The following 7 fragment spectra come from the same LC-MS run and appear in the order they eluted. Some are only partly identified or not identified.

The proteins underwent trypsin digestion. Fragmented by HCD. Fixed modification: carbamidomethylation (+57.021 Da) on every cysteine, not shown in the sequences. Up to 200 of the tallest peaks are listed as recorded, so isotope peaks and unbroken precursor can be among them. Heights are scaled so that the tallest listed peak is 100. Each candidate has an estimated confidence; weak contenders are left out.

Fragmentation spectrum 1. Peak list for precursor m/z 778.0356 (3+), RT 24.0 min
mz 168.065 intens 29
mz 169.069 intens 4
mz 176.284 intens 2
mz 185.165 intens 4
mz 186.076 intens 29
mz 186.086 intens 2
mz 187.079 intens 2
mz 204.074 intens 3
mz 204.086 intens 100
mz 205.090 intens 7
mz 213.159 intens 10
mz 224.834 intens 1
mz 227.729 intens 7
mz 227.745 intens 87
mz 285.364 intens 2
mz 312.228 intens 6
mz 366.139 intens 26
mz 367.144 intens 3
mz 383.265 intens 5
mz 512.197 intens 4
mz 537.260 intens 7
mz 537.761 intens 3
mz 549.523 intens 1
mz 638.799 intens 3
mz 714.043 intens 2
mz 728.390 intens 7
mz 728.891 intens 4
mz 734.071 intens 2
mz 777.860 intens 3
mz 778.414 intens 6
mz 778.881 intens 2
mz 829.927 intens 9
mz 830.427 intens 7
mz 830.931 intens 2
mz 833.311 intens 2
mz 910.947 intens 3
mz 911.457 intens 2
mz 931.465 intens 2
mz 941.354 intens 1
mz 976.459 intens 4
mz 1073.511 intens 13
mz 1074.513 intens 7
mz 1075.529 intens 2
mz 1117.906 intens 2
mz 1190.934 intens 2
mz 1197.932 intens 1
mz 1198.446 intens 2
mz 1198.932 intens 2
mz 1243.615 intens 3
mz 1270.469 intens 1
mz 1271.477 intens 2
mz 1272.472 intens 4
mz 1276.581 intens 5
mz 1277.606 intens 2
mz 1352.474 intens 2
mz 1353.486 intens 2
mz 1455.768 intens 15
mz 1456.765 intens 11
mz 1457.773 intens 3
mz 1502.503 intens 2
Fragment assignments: y(9) (976.459) | y(10) +P (1073.511) | y(10)++ (537.260) | y(12) +VA (1243.615) | b(2) +VL (213.159) | b(3) +V (312.228) | b(4) +A (383.265) | a(2) (185.165) | ox HexNAc-2H2O (168.065) | ox HexNAc-H2O (186.076) | ox HexNAc (204.086) | ox HexHexNAc (366.139) | ox HexHexNAcFuc (512.197) | Y0++ (728.390) | Y1++ (829.927) | Y2++ (931.465) | Y0 (1455.768) | internal AN (186.086) | ox HexNAc-2H2O 13C (169.069) | ox HexNAc-H2O 13C (187.079) | ox HexNAc 13C (205.090) | ox HexHexNAc 13C (367.144) | y(10)++ 13C (537.761) | Y0++ 13C (728.891) | Y1++ 13C (830.427) | Y1++ 13C2 (830.931) | y(10) 13C (1074.513) | Y0 13C (1456.765) | Y0 13C2 (1457.773)
Peptide: VLVAPPSEEAN(+876.32)TTK - 90%
Theoretical neutral mass: 2331.0840 Da; Share of listed intensity explained: 67%; Bonds covered: 4 of 13

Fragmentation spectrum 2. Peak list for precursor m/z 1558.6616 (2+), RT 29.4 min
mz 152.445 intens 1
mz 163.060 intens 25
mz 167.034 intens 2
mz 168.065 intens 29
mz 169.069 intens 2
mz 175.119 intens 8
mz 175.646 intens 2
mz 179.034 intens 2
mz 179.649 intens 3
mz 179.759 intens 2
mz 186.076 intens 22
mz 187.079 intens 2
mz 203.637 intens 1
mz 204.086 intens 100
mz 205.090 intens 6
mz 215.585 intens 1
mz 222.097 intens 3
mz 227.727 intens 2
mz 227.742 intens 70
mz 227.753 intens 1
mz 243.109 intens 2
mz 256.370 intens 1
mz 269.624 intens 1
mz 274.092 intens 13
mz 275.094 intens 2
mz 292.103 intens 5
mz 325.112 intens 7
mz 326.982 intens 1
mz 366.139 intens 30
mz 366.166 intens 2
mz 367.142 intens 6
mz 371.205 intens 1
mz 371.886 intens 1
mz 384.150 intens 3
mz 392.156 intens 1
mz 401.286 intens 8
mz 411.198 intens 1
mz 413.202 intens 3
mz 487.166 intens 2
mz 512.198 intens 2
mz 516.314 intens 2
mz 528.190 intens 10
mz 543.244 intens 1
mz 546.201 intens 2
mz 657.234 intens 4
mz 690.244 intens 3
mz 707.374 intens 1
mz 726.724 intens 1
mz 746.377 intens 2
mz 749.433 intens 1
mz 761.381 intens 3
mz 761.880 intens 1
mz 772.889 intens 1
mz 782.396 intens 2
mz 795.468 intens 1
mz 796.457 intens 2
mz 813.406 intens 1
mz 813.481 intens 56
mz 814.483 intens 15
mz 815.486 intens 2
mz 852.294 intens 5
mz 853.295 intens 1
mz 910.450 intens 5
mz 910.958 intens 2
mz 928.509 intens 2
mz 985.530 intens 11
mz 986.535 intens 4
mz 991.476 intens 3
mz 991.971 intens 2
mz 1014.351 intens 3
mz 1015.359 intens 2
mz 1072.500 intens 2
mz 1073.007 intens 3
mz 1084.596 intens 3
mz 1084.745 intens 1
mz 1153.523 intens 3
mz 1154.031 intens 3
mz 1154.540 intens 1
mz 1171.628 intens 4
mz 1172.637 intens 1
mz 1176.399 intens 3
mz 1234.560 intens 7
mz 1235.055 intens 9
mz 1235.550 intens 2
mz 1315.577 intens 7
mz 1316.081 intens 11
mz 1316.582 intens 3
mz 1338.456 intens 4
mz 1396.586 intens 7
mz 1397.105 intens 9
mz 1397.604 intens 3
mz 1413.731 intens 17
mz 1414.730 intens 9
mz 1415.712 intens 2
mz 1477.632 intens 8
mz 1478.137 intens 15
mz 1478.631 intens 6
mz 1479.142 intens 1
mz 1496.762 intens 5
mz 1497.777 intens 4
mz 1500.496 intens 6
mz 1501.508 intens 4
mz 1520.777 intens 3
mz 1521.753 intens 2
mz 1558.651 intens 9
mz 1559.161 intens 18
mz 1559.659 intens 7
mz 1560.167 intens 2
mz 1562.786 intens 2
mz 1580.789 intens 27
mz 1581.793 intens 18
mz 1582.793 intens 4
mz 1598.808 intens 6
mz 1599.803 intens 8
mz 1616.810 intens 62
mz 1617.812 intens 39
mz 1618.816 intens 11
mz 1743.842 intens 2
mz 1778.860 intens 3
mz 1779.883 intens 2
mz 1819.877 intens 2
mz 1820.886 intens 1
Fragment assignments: y(1) +R (175.119) | y(3) +LI (401.286) | y(4) +D (516.314) | y(7) +PTV (813.481) | y(8) +D (928.509) | y(9) +G (985.530) | y(10) +V (1084.596) | y(11) +S (1171.628) | b(2) +NQ (243.109) | y(7)-H2O (795.468) | y(7)-NH3 (796.457) | b(4)-H2O (411.198) | ox HexNAc-2H2O (168.065) | ox HexNAc-H2O (186.076) | ox HexNAc (204.086) | ox HexHexNAc (366.139) | ox Hex2HexNAc (528.190) | Y0++ (707.374) | Y2++ (910.450) | Y3++ (991.476) | Y4++ (1072.500) | Y5++ (1153.523) | Y0 (1413.731) | Y1 (1616.810) | Y2 (1819.877) | parent++ (1558.651) | internal DPTV (413.202) | ox HexNAc-2H2O 13C (169.069) | ox HexNAc-H2O 13C (187.079) | ox HexNAc 13C (205.090) | ox HexHexNAc 13C (367.142) | y(7) 13C (814.483) | y(7) 13C2 (815.486) | Y2++ 13C (910.958) | y(9) 13C (986.535) | Y3++ 13C (991.971) | Y4++ 13C (1073.007) | Y5++ 13C (1154.031) | Y5++ 13C2 (1154.540) | y(11) 13C (1172.637) | Y0 13C (1414.730) | parent++ 13C (1559.161) | parent++ 13C2 (1559.659) | parent++ 13C3 (1560.167) | Y1 13C (1617.812) | Y1 13C2 (1618.816) | Y2 13C (1820.886)
Peptide: NQSVGDPTVDLIR plus an N-glycan near 1703 Da; its composition is open - 90%

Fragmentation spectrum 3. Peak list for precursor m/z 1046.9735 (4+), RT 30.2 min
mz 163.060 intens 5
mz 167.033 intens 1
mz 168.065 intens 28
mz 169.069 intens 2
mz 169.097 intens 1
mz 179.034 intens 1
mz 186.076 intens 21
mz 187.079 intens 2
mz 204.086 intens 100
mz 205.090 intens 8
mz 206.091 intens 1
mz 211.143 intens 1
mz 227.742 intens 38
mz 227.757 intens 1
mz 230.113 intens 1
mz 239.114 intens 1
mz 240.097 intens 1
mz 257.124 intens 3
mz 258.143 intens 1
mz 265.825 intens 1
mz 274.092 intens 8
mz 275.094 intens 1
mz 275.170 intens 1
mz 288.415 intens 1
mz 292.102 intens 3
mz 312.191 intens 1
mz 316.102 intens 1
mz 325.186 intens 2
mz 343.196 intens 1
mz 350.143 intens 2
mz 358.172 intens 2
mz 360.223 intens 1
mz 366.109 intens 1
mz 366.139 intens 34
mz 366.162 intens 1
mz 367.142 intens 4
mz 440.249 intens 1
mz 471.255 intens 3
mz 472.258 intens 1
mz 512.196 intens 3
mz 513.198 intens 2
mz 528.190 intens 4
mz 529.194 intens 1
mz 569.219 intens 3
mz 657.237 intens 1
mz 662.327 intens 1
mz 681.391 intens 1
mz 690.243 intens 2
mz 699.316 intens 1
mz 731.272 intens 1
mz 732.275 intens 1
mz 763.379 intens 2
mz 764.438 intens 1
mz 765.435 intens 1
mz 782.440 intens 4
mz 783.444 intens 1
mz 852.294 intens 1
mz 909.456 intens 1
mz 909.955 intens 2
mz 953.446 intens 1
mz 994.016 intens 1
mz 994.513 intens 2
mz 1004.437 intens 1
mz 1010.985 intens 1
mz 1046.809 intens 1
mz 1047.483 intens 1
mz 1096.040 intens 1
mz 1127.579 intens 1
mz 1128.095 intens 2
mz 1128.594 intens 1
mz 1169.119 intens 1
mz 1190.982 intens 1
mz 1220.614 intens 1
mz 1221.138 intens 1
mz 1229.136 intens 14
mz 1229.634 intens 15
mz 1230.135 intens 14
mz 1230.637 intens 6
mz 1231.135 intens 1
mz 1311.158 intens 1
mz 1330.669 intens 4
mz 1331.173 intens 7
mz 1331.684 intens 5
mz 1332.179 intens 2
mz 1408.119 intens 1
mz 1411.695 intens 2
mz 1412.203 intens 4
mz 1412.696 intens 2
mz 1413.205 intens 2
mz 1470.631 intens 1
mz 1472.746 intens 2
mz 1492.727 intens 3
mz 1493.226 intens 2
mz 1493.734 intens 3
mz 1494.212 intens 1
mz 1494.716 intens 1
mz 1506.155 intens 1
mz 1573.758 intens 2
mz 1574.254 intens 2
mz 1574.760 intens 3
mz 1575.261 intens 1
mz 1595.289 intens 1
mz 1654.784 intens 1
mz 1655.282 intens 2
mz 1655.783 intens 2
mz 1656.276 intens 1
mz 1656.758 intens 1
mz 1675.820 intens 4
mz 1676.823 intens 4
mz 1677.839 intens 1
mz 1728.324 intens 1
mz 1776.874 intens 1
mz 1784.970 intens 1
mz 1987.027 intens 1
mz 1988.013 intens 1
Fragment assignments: y(2) +QK (275.170) | y(5) +CQV (662.327) | y(6) +T (763.379) | y(13) (1472.746) | b(3) +ITQ (343.196) | b(4) +Q (471.255) | b(7) +PLT (782.440) | b(3)-H2O (325.186) | ox HexNAc-2H2O (168.065) | ox HexNAc-H2O (186.076) | ox HexNAc (204.086) | ox HexHexNAc (366.139) | ox HexHexNAcFuc (512.196) | ox Hex2HexNAc (528.190) | Y1++ (1229.136) | Y2++ (1330.669) | Y3++ (1411.695) | Y4++ (1492.727) | Y5++ (1573.758) | internal PA (169.097) | internal PL (211.143) | internal TQ (230.113) | internal QQ (257.124) | internal PLT (312.191) | internal TQQ (358.172) | internal QPLT (440.249) | ox HexNAc-2H2O 13C (169.069) | ox HexNAc-H2O 13C (187.079) | ox HexNAc 13C (205.090) | ox HexNAc 13C2 (206.091) | ox HexHexNAc 13C (367.142) | b(4) 13C (472.258) | ox HexHexNAcFuc 13C (513.198) | ox Hex2HexNAc 13C (529.194) | b(7) 13C (783.444) | Y1++ 13C (1229.634) | Y1++ 13C2 (1230.135) | Y1++ 13C3 (1230.637) | Y2++ 13C (1331.173) | Y2++ 13C2 (1331.684) | Y2++ 13C3 (1332.179) | Y3++ 13C (1412.203) | Y3++ 13C2 (1412.696) | Y3++ 13C3 (1413.205) | Y4++ 13C (1493.226) | Y4++ 13C2 (1493.734) | Y5++ 13C (1574.254) | Y5++ 13C2 (1574.760) | Y5++ 13C3 (1575.261)
Peptide: ITQQPLTPASQVNLTCQVQK with an N-glycan of about 1931 Da, composition not settled - 90%

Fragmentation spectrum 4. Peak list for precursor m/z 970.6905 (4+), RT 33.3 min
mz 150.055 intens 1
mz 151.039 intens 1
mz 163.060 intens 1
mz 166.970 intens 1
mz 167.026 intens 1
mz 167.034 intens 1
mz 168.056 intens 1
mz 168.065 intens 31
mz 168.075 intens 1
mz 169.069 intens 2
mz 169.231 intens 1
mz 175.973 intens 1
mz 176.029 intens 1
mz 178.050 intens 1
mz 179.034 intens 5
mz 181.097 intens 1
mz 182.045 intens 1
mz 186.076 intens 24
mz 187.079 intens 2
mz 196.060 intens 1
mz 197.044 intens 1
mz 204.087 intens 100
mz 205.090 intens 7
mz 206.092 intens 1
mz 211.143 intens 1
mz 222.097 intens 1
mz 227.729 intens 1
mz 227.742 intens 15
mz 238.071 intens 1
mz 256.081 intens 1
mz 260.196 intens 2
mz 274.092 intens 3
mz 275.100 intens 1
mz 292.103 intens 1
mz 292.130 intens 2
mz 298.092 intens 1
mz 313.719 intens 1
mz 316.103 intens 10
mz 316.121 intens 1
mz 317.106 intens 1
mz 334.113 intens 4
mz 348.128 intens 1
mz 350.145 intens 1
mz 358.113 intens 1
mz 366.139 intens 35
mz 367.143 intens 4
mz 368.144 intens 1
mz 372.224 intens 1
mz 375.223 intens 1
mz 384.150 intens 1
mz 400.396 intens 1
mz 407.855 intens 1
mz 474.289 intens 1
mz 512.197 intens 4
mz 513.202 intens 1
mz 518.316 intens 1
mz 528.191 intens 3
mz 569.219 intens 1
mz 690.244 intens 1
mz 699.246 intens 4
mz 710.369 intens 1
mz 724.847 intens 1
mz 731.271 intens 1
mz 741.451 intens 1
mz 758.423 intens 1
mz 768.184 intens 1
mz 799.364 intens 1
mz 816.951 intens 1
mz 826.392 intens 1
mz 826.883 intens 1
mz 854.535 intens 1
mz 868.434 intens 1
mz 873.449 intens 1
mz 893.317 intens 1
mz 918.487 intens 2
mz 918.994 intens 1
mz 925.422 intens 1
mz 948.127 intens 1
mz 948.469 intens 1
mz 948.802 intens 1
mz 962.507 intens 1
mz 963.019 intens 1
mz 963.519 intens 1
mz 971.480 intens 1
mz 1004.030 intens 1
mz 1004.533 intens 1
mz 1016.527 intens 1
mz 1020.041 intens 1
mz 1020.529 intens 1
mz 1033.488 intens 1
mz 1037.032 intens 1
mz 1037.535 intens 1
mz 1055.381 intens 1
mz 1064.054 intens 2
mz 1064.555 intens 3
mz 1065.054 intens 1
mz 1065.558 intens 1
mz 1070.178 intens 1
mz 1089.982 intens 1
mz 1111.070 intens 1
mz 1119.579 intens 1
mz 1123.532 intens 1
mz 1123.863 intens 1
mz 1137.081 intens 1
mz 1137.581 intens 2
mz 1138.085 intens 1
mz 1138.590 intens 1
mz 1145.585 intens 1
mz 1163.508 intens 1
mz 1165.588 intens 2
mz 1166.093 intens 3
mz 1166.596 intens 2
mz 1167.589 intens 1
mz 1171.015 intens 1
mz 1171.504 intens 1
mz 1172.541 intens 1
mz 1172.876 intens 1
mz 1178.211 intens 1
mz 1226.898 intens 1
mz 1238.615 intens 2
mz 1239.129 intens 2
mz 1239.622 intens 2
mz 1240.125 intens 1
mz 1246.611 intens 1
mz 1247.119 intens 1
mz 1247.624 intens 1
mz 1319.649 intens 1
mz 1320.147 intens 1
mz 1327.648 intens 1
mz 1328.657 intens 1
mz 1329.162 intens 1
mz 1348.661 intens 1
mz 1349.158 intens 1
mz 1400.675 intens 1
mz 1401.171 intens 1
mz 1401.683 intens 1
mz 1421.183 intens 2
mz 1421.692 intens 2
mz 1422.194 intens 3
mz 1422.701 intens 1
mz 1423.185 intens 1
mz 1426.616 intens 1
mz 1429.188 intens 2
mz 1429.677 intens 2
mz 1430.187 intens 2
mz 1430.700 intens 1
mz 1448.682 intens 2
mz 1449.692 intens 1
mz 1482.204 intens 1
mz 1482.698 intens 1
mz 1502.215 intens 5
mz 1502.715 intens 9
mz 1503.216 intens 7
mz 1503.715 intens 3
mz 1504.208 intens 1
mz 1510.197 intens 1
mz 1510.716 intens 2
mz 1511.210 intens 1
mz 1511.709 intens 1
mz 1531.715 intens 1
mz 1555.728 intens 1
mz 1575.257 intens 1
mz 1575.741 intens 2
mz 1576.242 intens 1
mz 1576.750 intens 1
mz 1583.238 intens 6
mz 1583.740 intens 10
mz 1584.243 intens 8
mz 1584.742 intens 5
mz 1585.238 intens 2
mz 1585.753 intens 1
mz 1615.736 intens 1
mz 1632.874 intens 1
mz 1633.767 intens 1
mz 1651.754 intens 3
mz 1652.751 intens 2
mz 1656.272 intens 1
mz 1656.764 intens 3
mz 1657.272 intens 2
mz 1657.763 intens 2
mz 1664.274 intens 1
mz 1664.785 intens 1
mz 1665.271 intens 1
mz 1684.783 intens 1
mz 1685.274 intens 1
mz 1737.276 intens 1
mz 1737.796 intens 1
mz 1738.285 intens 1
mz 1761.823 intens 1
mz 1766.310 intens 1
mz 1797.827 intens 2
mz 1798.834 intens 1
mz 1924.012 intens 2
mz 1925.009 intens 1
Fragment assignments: none
Peptide: no confident match

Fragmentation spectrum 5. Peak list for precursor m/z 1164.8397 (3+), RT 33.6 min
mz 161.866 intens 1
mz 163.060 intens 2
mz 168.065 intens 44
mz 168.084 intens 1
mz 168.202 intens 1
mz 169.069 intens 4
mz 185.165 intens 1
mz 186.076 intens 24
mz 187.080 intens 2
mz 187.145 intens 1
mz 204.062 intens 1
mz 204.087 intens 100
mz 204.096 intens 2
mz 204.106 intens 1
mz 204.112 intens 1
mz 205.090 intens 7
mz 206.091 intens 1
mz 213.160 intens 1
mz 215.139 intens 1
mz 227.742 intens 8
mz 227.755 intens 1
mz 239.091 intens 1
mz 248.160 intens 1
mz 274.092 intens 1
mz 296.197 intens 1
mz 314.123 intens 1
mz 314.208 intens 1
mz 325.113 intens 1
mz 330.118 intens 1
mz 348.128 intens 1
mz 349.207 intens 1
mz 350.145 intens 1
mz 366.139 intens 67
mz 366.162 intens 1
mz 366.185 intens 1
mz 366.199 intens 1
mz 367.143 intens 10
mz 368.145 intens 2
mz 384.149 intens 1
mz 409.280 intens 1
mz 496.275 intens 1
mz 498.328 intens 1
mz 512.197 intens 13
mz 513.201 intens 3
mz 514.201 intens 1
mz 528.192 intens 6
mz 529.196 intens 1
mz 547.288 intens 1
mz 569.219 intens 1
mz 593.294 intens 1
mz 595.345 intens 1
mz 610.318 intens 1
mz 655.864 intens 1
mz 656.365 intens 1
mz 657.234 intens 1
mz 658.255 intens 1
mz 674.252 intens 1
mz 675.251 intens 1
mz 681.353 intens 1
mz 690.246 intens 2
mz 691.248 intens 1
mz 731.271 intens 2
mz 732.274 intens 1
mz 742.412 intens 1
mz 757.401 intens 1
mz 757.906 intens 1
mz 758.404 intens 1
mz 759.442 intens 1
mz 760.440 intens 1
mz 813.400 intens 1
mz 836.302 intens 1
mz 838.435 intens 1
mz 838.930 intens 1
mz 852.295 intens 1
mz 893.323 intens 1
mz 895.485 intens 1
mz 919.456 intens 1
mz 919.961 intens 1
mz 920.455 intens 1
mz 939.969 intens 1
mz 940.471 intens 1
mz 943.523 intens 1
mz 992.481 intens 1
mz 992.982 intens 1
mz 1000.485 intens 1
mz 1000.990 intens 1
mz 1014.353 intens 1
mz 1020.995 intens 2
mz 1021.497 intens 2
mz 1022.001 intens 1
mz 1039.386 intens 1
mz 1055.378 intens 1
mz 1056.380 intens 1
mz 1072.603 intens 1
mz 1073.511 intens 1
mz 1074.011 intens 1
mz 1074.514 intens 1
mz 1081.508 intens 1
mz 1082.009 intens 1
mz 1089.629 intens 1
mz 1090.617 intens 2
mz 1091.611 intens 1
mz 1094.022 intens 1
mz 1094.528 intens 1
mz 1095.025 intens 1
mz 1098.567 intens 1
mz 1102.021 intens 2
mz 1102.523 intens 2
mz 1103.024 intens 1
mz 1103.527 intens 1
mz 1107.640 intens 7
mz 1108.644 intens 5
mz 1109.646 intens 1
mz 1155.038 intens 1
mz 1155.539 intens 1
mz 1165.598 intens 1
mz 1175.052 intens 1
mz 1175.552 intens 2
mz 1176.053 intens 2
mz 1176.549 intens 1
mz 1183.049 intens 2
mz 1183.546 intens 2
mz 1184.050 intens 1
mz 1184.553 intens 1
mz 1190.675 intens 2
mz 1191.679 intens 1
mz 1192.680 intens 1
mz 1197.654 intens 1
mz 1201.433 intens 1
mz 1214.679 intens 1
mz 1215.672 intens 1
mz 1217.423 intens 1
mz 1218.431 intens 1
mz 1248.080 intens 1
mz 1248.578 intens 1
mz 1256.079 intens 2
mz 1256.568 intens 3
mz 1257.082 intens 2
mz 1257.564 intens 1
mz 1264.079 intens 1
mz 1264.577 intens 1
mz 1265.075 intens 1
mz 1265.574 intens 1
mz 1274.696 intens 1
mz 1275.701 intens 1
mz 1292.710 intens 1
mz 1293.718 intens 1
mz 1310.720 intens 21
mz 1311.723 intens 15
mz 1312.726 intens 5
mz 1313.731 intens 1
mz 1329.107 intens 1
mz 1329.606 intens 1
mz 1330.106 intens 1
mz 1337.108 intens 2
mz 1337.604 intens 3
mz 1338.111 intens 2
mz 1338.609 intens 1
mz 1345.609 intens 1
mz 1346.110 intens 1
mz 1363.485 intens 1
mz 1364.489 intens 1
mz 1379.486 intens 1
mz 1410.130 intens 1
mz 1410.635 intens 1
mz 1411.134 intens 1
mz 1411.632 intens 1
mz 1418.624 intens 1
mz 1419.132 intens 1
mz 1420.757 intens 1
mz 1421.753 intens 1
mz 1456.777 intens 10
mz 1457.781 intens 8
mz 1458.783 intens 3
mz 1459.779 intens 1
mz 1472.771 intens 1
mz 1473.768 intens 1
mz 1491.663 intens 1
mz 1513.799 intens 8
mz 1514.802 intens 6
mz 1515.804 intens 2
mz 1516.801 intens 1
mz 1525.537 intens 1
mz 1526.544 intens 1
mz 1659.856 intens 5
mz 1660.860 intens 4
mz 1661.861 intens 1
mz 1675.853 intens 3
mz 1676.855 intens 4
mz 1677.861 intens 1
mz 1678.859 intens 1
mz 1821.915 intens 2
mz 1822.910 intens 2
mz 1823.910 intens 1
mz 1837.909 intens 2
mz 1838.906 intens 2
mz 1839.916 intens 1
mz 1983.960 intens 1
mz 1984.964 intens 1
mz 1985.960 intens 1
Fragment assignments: none
Peptide: unidentified

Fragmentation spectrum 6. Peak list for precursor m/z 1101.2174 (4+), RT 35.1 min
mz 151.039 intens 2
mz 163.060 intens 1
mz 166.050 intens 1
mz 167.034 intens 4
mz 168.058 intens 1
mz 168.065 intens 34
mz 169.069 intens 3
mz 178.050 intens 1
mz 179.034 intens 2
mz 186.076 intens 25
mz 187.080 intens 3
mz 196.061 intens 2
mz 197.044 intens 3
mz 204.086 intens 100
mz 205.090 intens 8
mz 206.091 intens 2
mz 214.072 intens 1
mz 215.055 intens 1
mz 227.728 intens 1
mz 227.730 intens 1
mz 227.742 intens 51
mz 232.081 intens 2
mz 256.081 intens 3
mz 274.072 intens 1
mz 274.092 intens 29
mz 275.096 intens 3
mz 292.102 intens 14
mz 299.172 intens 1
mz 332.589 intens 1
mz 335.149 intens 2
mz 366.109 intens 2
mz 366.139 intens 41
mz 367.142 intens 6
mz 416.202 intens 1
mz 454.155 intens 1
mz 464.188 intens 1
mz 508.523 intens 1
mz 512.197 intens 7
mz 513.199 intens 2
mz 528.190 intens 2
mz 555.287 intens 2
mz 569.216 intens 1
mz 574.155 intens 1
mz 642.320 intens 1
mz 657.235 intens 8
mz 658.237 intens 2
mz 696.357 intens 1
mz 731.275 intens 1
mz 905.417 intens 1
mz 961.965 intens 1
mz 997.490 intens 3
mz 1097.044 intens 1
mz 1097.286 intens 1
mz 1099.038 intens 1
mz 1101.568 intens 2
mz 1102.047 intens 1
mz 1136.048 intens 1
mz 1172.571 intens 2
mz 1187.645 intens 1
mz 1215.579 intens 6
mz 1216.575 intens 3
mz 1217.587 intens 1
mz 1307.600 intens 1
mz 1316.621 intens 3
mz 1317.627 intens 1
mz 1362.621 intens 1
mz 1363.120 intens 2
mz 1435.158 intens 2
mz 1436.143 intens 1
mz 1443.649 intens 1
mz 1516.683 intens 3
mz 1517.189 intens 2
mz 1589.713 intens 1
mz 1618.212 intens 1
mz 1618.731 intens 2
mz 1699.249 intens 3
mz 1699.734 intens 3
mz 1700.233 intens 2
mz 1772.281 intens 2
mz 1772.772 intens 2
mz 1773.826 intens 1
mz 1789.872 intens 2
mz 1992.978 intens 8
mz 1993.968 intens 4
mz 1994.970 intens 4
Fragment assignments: y(2) +CR (335.149) | y(7) (905.417) | y(10) +PNV (1215.579) | y(11) +T (1316.621) | b(9)-NH3 (997.490) | ox HexNAc-2H2O (168.065) | ox HexNAc-H2O (186.076) | ox HexNAc (204.086) | ox NeuAc-H2O (274.092) | ox NeuAc (292.102) | ox HexHexNAc (366.139) | ox HexHexNAcFuc (512.197) | ox Hex2HexNAc (528.190) | ox HexHexNAcNeuAc (657.235) | Y0 (1789.872) | Y1 (1992.978) | ox HexNAc-2H2O 13C (169.069) | ox HexNAc-H2O 13C (187.080) | ox HexNAc 13C (205.090) | ox HexNAc 13C2 (206.091) | ox NeuAc-H2O 13C (275.096) | ox HexHexNAc 13C (367.142) | ox HexHexNAcFuc 13C (513.199) | ox HexHexNAcNeuAc 13C (658.237) | y(10) 13C (1216.575) | y(10) 13C2 (1217.587) | y(11) 13C (1317.627) | Y1 13C (1993.968) | Y1 13C2 (1994.970)
Peptide: FLNVTPNVEVNVECR with an N-glycan of about 2612 Da, composition not settled - 90%

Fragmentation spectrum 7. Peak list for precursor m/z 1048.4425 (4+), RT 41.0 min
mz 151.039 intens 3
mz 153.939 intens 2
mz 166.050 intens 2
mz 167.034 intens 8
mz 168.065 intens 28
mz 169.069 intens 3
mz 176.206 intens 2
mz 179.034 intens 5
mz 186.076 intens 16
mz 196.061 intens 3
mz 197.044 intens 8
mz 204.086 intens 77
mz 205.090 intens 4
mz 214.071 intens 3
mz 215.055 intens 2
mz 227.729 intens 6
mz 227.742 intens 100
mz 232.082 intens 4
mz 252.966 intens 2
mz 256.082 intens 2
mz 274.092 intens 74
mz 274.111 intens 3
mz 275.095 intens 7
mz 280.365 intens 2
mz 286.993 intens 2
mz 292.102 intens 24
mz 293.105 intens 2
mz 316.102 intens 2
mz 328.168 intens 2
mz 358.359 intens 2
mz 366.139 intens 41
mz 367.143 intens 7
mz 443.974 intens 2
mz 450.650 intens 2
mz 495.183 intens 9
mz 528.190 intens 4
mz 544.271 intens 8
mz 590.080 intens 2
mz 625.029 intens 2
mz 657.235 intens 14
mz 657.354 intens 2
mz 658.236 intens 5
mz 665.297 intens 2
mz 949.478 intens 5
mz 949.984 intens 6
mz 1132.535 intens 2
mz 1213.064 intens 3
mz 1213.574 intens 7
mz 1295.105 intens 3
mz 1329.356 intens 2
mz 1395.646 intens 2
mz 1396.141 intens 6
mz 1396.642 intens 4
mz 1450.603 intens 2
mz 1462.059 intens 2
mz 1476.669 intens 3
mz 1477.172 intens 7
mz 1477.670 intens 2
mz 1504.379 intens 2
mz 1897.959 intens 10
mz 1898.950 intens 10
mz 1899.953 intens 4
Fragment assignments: y(5) (544.271) | y(6) +L (657.354) | b(7) (665.297) | ox HexNAc-2H2O (168.065) | ox HexNAc-H2O (186.076) | ox HexNAc (204.086) | ox NeuAc-H2O (274.092) | ox NeuAc (292.102) | ox HexHexNAc (366.139) | ox Hex2HexNAc (528.190) | ox HexHexNAcNeuAc (657.235) | Y1++ (949.478) | Y4++ (1213.064) | Y1 (1897.959) | ox HexNAc-2H2O 13C (169.069) | ox HexNAc 13C (205.090) | ox NeuAc-H2O 13C (275.095) | ox NeuAc 13C (293.105) | ox HexHexNAc 13C (367.143) | ox HexHexNAcNeuAc 13C (658.236) | Y1++ 13C (949.984) | Y4++ 13C (1213.574) | Y1 13C (1898.950) | Y1 13C2 (1899.953)
Peptide: YTGN(+2495.87)ASALFILPDQGK - 90%
Theoretical neutral mass: 4189.7354 Da; Share of listed intensity explained: 62%; Bonds covered: 3 of 15